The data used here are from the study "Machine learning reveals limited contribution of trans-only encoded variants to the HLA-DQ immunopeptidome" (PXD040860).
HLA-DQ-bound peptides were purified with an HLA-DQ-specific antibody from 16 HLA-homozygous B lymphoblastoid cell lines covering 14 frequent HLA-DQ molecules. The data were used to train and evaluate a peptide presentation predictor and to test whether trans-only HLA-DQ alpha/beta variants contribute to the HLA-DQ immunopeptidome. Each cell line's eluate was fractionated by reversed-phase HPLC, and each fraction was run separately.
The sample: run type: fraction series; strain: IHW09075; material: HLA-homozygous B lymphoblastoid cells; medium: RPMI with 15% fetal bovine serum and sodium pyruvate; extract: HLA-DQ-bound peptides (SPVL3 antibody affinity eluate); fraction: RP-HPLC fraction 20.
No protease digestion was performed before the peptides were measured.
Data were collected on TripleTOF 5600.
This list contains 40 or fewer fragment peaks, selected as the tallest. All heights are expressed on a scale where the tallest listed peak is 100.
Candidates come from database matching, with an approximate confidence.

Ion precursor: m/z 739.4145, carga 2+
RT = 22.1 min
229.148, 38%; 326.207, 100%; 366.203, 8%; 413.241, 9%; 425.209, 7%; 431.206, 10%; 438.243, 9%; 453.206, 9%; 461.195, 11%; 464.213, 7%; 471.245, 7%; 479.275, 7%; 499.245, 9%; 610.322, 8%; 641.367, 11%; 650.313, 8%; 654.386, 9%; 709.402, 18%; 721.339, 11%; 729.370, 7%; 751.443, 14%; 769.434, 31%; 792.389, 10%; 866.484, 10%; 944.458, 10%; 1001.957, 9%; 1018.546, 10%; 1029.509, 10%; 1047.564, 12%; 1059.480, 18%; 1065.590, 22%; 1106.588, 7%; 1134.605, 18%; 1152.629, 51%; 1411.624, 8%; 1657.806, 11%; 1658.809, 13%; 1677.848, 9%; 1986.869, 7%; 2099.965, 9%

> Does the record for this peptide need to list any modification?
No, none.

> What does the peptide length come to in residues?
The peptide is 15 residues long.

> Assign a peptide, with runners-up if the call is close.
DKGLGGLQPAQSPPL [0.99]

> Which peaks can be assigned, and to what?
- y_2, 229.148
- y_3, 326.207
- y_4, 413.241
- b_5, 471.245
- b_7, 641.367
- y_7, 709.402
- b_8-H2O, 751.443
- b_8, 769.434
- b_9, 866.484
- b_11-H2O, 1047.564
- b_11, 1065.590
- b_12-H2O, 1134.605
- b_12, 1152.629